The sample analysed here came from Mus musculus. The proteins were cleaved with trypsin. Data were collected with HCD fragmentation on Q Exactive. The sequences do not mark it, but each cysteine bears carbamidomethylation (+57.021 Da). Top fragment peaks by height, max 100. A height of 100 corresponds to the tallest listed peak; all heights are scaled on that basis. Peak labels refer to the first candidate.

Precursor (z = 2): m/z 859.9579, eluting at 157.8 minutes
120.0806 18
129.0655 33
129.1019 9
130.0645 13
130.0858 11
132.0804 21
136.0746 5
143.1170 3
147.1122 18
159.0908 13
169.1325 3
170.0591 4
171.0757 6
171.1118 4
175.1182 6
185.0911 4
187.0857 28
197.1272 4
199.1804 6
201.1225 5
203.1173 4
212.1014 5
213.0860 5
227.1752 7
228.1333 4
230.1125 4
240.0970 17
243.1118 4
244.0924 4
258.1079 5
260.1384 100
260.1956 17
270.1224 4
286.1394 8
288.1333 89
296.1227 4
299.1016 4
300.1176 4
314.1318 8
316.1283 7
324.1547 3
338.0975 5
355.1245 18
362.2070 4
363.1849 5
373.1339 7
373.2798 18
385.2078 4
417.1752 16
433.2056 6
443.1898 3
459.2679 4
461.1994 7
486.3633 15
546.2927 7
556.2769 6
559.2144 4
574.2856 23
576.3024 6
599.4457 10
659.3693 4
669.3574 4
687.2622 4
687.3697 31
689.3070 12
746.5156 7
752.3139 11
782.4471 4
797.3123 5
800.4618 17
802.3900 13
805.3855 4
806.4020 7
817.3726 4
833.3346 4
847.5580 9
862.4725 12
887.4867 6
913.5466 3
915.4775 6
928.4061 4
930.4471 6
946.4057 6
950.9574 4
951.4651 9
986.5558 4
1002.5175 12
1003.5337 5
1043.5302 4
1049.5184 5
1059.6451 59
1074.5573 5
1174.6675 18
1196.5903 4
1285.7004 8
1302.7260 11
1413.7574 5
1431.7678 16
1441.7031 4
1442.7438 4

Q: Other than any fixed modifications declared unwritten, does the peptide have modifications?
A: No modification to report.

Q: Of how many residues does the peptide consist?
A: 14 residues long.

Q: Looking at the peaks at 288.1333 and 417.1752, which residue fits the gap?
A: Gap: 129.0419 | Match: glutamate (E) | Residue mass: 129.0426

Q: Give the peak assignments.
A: y1 at 147.11, y2 at 260.20, y3 at 373.28, y4 at 486.36, y5 at 599.45, y6 at 746.52, y7 at 847.56, y9 at 1059.65, y10 at 1174.67, y11 at 1302.73, y12 at 1431.77, b2 at 288.13, b3 at 417.18, y1-H2O at 129.10, y1-NH3 at 130.09, y11-NH3 at 1285.70, y12-H2O at 1413.76, b2-H2O at 270.12, b12-H2O at 1441.70, a2 at 260.14, int. DP-CO at 185.09, int. LI-CO at 199.18, int. DP at 213.09, int. LI at 227.18, int. EQ-CO at 230.11, int. EQ-H2O at 240.10, int. QD at 244.09, int. EQ at 258.11, int. PDT-H2O at 296.12, int. PDT at 314.13, int. WE at 316.13, int. EQD-H2O at 355.12, int. TFL at 362.21, int. EQD at 373.13, int. PDTF at 461.20, int. WEQD at 559.21, int. PDTFL at 574.29, int. PDTFLI at 687.37, imm F at 120.08, imm W at 159.09

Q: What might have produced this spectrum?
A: TWEQDPDTFLIIIK - 99%

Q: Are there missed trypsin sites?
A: None present.